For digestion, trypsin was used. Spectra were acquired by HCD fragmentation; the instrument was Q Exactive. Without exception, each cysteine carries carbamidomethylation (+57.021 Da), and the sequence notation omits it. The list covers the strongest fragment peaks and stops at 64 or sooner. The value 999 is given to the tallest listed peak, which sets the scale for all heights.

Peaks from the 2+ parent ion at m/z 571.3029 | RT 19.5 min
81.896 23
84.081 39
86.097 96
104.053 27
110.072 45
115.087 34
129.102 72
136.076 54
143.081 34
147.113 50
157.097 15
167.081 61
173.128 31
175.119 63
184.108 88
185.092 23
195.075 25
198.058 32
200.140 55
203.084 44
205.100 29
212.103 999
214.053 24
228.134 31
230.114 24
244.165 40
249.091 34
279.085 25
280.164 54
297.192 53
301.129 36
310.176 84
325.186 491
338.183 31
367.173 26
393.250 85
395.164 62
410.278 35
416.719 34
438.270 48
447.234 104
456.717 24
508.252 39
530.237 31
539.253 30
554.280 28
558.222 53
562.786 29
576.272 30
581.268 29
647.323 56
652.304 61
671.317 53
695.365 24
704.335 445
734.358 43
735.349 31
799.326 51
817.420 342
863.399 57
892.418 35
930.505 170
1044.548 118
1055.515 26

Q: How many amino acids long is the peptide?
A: A total of 10 residues.

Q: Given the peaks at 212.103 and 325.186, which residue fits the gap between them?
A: Here the gap is 113.083, a match for leucine or isoleucine (L/I) with its residue mass of 113.084.

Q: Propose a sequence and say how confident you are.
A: PNIIGAEHYK
Reliability: high, 99%
Competing matches: -

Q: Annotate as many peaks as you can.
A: 212.10 -> b2 | 325.19 -> b3 | 704.34 -> y6 | 817.42 -> y7 | 930.51 -> y8 | 1044.55 -> y9 | 447.23 -> y3 | 86.10 -> L/I immonium | 184.11 -> a2 | 310.18 -> y2 | 129.10 -> y1-H2O | 395.16 -> int GAEH | 200.14 -> int NI-CO | 136.08 -> Y immonium | 297.19 -> a3 | 147.11 -> y1 | 438.27 -> b4 | 110.07 -> H immonium | 84.08 -> K-NH3 immonium | 301.13 -> int HY | 410.28 -> a4 | 416.72 -> b8 2+ | 228.13 -> int NI | 576.27 -> y4 | 562.79 -> p-NH3 2+ | 195.08 -> b2-NH3 | 695.37 -> b7

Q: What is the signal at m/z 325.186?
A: The m/z 325.186 peak is b3, meaning the first 3 residues (PNI), charge 1+.

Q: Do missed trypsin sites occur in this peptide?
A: Zero missed sites.

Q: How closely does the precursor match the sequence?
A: The calculated m/z equals 571.3037; accordingly, the error equals -1.3 ppm.